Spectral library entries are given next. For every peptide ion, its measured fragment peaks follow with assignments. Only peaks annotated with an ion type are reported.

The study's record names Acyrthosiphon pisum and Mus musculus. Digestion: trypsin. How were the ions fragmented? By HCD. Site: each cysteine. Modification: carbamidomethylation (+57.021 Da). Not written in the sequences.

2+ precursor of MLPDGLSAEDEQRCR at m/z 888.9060
(112.087,3) "immonium R-17"
(175.119,10) "y1"
(213.087,5) "internal-PD"
(217.137,26) "a2"
(245.132,4) "b2"
(270.108,12) "internal-PDG"
(335.150,4) "y2"
(383.193,6) "internal-LPDG"
(575.748,3) "y9(2+)"
(602.284,3) "y4-17"
(619.311,5) "y4"
(651.796,5) "y11-18(2+)"
(660.802,100) "y11(2+)"
(731.324,4) "y5-17"
(748.352,11) "y5"
(757.835,5) "y13-18(2+)"
(758.328,14) "y13-17(2+)"
(766.841,61) "y13(2+)"
(823.385,6) "y14(2+)"
(846.351,6) "y6-17"
(863.378,3) "y6"
(879.898,6) "precursor-18(2+)"
(975.394,5) "y7-17"
(1046.432,6) "y8-17"
(1133.464,16) "y9-17"
(1303.573,4) "y11-17"
(1320.595,3) "y11"
(1418.596,4) "y12-17"
(1514.663,3) "y13-18"
(1515.651,9) "y13-17"
(1532.669,4) "y13"
Probability correct: 0.99

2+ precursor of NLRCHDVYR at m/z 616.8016
(110.071,30) "immonium H"
(112.087,15) "immonium R-17"
(136.076,18) "immonium Y"
(158.092,9) "y1-17"
(175.119,64) "y1"
(200.139,30) "a2"
(228.134,9) "b2"
(321.156,13) "y2-17"
(338.181,7) "y2"
(341.166,11) "b5(2+)"
(367.209,6) "b3-17"
(384.235,10) "b3"
(390.166,6) "b6-17(2+)"
(398.680,69) "b6(2+)"
(413.123,5) "internal-CHD"
(425.187,5) "y6(2+)"
(437.251,65) "y3"
(448.213,8) "b7(2+)"
(494.723,10) "y7-17(2+)"
(516.269,7) "a4"
(544.264,7) "b4"
(551.266,7) "y8-17(2+)"
(552.278,18) "y4"
(608.288,51) "precursor-17(2+)"
(653.328,5) "a5"
(681.323,9) "b5"
(689.337,22) "y5"
(779.324,22) "b6-17"
(796.351,100) "b6"
(832.341,6) "y6-17"
(849.367,47) "y6"
(895.420,19) "b7"
(988.443,25) "y7-17"
(1030.488,15) "a8"
(1058.483,14) "b8"
Probability correct: 0.99

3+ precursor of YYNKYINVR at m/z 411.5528
(136.076,100) "immonium Y"
(158.092,3) "y1-17"
(175.119,15) "y1"
(186.124,2) "internal-NV-28"
(214.118,1) "internal-NV"
(243.145,3) "internal-NK"
(257.161,2) "y2-17"
(274.187,3) "y2"
(278.113,2) "internal-YN"
(299.139,6) "a2"
(371.203,3) "y3-17"
(388.230,11) "y3"
(391.197,1) "internal-YIN"
(396.740,2) "y6(2+)"
(406.208,2) "internal-YNK"
(445.248,2) "y7-17(2+)"
(453.761,1) "y7(2+)"
(501.314,18) "y4"
(526.779,1) "y8-17(2+)"
(552.243,1) "b4-17"
(569.271,1) "b4"
(647.351,1) "y5-17"
(664.377,32) "y5"
(732.335,1) "b5"
(792.472,9) "y6"
(889.488,1) "y7-17"
(906.515,3) "y7"
Probability correct: 0.99

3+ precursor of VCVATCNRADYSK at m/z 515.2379
(112.087,14) "immonium R-17"
(129.102,41) "y1-18"
(130.086,30) "y1-17"
(133.043,38) "immonium C(cam)"
(136.076,48) "immonium Y"
(147.113,33) "y1"
(232.112,100) "a2"
(234.145,35) "y2"
(260.106,56) "b2"
(397.208,25) "y3"
(557.751,16) "y9(2+)"
(593.270,44) "y10(2+)"
(642.803,18) "y11(2+)"
(853.418,12) "y7"
(1013.448,24) "y8"
(1114.495,37) "y9"
(1167.522,11) "y10-18"
(1185.533,58) "y10"
Probability correct: 0.99